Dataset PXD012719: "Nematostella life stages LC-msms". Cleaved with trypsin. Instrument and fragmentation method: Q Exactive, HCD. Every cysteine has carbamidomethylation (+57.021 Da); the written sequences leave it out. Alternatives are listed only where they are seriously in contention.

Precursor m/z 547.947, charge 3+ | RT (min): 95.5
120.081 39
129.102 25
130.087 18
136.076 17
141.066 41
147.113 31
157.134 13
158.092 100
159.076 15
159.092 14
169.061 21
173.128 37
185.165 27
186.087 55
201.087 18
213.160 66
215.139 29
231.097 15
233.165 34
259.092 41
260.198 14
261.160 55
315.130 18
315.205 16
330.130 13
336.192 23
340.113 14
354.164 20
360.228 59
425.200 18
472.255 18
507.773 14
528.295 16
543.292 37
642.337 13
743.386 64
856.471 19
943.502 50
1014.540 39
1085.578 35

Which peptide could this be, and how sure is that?
NAEEIAASITNHMLK, probability 0.99

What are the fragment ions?
158.092 [a2], 743.386 [y6], 186.087 [b2], 943.502 [y8], 141.066 [int AS-H2O], 259.092 [int EE], 1014.540 [y9], 543.292 [y10++], 1085.578 [y10], 147.113 [y1], 215.139 [int IT], 129.102 [y1-H2O], 169.061 [b2-NH3], 856.471 [y7], 201.087 [int AE], 315.130 [b3], 130.087 [y1-NH3], 472.255 [y8++], 528.295 [y4], 231.097 [int EE-CO], 159.076 [int AS], 260.198 [y2], 507.773 [y9++], 642.337 [y5], 330.130 [int AEE]

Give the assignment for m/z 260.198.
m/z 260.198 is identified as y2, representing the last 2 residues (LK), charge 1+.

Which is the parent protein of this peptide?
Uncharacterized protein (NEMVEDRAFT_v1g79458, A7REY8), residues 192 to 206.

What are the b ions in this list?
b2 and b3.